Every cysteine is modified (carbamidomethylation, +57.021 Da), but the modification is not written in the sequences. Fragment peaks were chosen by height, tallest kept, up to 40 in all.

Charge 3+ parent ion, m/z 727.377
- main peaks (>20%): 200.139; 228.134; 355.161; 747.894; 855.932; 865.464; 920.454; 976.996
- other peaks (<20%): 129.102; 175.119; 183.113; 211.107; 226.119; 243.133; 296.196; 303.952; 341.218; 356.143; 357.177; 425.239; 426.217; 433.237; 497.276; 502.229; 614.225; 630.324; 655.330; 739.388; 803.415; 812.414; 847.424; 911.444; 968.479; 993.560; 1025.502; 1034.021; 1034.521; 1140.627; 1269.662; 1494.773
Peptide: INLESEPQEFKPIGTAHNR - 0.99
Molecular formula: C95H150N28O31; Cleavages seen: 13 of 18; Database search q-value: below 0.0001; Observed mass: 2179.109 Da
Assigned peaks: y1 (175.119), a2 (200.139), b2-NH3 (211.107), internal PQ (226.119), b2 (228.134), internal LE (243.133), b3 (341.218), internal EPQ (355.161), internal NLE (357.177), y3 (426.217), y8^2 (433.237), internal PQEF (502.229), internal PQEFK (630.324), y6 (655.330), y13-NH3^2 (739.388), y13^2 (747.894), y14-H2O^2 (803.415), y14^2 (812.414), y15-NH3^2 (847.424), y15^2 (855.932), y8 (865.464), b8 (911.444), y16^2 (920.454), y17-NH3^2 (968.479), y17^2 (976.996), y9 (993.560), y18-NH3^2 (1025.502), y18^2 (1034.021), y18^2 M+1 (1034.521), y10 (1140.627), y11 (1269.662), y13 (1494.773)

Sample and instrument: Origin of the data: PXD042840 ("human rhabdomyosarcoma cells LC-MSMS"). The analysed material came from Homo sapiens. Sample details: run type: blank. The peptides result from digestion with trypsin. Precursors were fragmented using HCD; instrument: Q Exactive HF.